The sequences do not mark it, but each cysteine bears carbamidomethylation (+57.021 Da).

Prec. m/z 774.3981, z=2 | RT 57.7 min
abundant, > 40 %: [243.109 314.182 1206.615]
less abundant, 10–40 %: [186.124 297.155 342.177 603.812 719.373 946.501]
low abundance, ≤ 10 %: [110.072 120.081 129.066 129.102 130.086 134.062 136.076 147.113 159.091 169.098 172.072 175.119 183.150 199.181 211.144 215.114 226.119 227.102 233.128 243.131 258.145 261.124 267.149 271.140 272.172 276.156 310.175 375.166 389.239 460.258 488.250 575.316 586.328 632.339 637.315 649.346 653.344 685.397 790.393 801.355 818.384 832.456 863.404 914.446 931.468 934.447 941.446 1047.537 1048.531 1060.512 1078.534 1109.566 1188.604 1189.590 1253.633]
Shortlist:
- AGNVPYNISGWLEK: 99%
Modified residues: none; Elemental formula: C71H106N18O21; Monoisotopic mass: 1546.7780 Da; Intensity explained: 76%; Source protein: Myosin heavy chain, muscle (PSYICH_LOCUS1747, A0A9P0CBR1); Cleavage: one end was not made by the enzyme
Fragment annotation: 243.109 = b3, 1206.615 = y10, 314.182 = a4, 603.812 = y10++, 342.177 = b4, 719.373 = y6, 946.501 = y8, 375.166 = internal-PYN, 632.339 = y5, 1109.566 = y9, 129.066 = b2, 832.456 = y7, 233.128 = internal-PY-CO, 147.113 = y1, 488.250 = internal-PYNI, 136.076 = imm. Y, 389.239 = y3, 129.102 = y1-H2O, 261.124 = internal-PY, 575.316 = y4, 172.072 = internal-GN, 159.091 = imm. W, 276.156 = y2, 258.145 = y2-H2O, 130.086 = y1-NH3, 215.114 = a3, 1189.590 = y10-NH3, 271.140 = internal-GNV, 1188.604 = y10-H2O, 653.344 = y11++

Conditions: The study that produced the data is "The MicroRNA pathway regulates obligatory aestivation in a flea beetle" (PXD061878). The sample analysed here came from Psylliodes chrysocephalus. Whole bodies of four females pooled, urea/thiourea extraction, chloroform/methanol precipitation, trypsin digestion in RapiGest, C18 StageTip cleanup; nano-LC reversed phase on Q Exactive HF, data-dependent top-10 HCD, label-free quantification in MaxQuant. Sample details: material: whole body, adult females (pool of 4). Peptides were generated by digestion with trypsin. The technique used to fragment the peptides was HCD.